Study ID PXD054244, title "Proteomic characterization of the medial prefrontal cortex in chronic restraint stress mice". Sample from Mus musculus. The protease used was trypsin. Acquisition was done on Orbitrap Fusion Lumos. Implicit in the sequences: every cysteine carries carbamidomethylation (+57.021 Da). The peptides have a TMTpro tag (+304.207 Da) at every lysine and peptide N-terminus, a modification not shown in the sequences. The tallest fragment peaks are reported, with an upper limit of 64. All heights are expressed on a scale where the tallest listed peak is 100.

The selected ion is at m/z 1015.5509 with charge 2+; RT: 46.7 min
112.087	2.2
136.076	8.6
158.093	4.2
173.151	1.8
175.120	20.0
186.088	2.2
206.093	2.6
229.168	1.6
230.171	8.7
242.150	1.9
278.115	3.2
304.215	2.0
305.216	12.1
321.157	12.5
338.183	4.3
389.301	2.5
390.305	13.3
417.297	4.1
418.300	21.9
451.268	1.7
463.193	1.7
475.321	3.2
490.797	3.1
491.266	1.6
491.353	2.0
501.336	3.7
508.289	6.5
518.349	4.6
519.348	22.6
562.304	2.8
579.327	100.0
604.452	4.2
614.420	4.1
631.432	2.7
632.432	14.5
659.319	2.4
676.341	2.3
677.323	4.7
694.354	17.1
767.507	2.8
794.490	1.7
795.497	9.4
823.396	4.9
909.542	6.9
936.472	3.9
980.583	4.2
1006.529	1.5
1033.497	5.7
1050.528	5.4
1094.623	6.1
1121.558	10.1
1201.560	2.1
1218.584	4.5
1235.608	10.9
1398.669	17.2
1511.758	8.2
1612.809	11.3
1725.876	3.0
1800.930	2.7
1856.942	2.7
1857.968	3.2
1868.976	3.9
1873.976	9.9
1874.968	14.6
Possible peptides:
  LTIYNANIEDAGIYR 99%
Mods: only the fixed ones | Formula: C85[13C]7H145N21[15N]2O28 | Intensity explained: 81% | Cleavages seen: 14 of 14 | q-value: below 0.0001 | Organism: Mus musculus | Residues the ladder does not order: none
Annotation:
imm(R-NH3) 112.087
imm(Y) 136.076
y1-NH3+ 158.093
y1+ 175.120
NA internal 186.088
AGI internal 242.150
YN internal 278.115
whole tag 305.216
y2-NH3+ 321.157
y2+ 338.183
a1+ 390.305
b1+ 418.300
y3+ 451.268
YNAN internal 463.193
y4-NH3+ 491.266
a2+ 491.353
b2-H2O+ 501.336
y4+ 508.289
b2+ 519.348
y5-NH3+ 562.304
y5+ 579.327
b3-H2O+ 614.420
b3+ 632.432
y6-H2O+ 676.341
y6-NH3+ 677.323
y6+ 694.354
a4+ 767.507
b4+ 795.497
y7+ 823.396
b5+ 909.542
b6+ 980.583
y9-NH3+ 1033.497
y9+ 1050.528
b7+ 1094.623
y10+ 1121.558
y11-NH3+ 1218.584
y11+ 1235.608
y12+ 1398.669
y13+ 1511.758
y14+ 1612.809